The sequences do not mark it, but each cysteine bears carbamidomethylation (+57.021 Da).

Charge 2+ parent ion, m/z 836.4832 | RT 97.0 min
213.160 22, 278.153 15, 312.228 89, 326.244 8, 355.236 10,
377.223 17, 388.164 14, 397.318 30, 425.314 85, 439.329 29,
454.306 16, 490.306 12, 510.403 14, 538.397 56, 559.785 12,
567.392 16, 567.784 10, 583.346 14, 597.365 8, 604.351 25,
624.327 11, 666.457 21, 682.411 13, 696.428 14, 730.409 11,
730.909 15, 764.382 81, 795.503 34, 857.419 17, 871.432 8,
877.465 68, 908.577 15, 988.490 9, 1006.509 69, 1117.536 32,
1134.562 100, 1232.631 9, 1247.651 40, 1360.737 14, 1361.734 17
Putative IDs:
1) IVVLLQEICNLVMK - very strong
Molecular formula: C75H134N18O20S2; Calculated mass: 1670.9463 Da; Explained intensity: 87%; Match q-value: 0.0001; Stretches of unproven order: I1-V2, M13-K14
Fragment matches: b2 213.160; y2 278.153; b3 312.228; VLL internal 326.244; LLQ internal 355.236; y3 377.223; ICN internal 388.164; a4 397.318; b4 425.314; VLLQ internal 454.306; y4 490.306; a5 510.403; b5 538.397; y9++ 567.784; y5 604.351; y10++ 624.327; b6 666.457; y12++ 730.409; y12++ isotope 730.909; y6 764.382; b7 795.503; y7 877.465; b8 908.577; y8-H2O 988.490; y8 1006.509; y9-NH3 1117.536; y9 1134.562; y10 1247.651; y11 1360.737; y11 isotope 1361.734

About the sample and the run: Taxonomy: Adineta vaga. Proteolysis was carried out with trypsin. Instrument of acquisition: timsTOF Pro.